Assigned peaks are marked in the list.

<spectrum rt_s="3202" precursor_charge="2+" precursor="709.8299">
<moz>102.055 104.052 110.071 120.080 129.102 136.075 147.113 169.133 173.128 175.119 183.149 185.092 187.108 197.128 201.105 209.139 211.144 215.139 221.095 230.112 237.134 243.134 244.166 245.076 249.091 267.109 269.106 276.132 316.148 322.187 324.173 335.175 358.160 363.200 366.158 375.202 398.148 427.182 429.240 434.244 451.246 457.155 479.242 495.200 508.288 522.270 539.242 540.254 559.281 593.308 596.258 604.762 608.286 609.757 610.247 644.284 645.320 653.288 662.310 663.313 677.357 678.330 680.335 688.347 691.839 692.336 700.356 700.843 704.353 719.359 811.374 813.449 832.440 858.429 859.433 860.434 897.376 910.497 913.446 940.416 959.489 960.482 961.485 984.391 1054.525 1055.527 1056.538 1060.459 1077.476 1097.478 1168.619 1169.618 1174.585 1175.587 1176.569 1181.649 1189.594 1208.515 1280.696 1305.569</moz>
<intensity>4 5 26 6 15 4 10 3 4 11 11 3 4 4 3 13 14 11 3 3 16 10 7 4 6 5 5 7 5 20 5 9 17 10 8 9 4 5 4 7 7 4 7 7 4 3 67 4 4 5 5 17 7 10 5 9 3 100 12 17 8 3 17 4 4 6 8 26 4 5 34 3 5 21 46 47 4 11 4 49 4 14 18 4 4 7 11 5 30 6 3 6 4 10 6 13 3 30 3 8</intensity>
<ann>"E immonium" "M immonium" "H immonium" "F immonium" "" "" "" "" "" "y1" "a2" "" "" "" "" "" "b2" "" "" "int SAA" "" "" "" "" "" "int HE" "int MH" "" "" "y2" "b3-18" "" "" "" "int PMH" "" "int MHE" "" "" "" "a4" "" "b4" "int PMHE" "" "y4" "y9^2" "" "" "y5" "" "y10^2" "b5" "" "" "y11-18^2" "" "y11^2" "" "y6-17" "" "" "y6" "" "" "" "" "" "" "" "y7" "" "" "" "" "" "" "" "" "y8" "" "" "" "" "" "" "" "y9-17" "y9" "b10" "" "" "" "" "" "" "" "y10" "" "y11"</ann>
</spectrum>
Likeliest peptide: IPMHEMSAAEFR [0.99]
Chemical formula: C61H95N17O18S2
Calculated mass: 1417.6482 Da
Error: -2.1 ppm
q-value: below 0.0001
Residues whose order the peaks leave open: A9-E10

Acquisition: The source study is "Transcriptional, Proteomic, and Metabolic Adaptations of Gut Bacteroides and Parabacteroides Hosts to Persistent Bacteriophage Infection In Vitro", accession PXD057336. The peptides result from digestion with trypsin. Fragmentation by HCD; spectra measured on Orbitrap Exploris 480.